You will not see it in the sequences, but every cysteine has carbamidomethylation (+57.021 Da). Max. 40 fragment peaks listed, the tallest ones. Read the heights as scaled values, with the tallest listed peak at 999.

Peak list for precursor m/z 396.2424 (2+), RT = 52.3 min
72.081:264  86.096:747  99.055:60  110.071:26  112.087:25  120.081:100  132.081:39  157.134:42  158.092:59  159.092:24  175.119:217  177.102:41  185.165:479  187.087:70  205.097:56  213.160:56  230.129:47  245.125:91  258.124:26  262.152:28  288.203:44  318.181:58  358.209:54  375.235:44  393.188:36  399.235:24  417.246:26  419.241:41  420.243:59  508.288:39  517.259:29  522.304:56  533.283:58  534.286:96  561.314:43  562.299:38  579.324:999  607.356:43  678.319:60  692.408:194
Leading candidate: VIGFLSR, 99%
Modified residues: none; Chemical formula: C37H62N10O9; Calculated mass: 790.4701 Da; Mass error: +0.2 ppm; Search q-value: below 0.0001; Source protein: Glycerol-3-phosphate-acyltransferase (TGRH88_072770, A0A7J6K375); Neutral mass: 790.470 Da; Order not fixed by the main ion series: none
Peak labels: 72.081 Imm-V; 86.096 Imm-L/I; 112.087 Imm-R-NH3; 120.081 Imm-F; 158.092 y(1)-NH3; 175.119 y(1); 177.102 internal GF-CO; 185.165 a(2); 205.097 internal GF; 213.160 b(2); 245.125 y(2)-NH3; 262.152 y(2); 318.181 internal IGF; 358.209 y(3)-NH3; 375.235 y(3); 399.235 b(4)-H2O; 417.246 b(4); 522.304 y(4); 561.314 y(5)-H2O; 562.299 y(5)-NH3; 579.324 y(5); 692.408 y(6)

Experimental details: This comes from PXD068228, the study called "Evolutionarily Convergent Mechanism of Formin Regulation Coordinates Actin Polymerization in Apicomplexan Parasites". This sample is of Toxoplasma gondii ME49 origin. Experimental condition: strain: ME49; extract: in-gel tryptic digest. Protease: trypsin. Which instrument? Orbitrap Eclipse.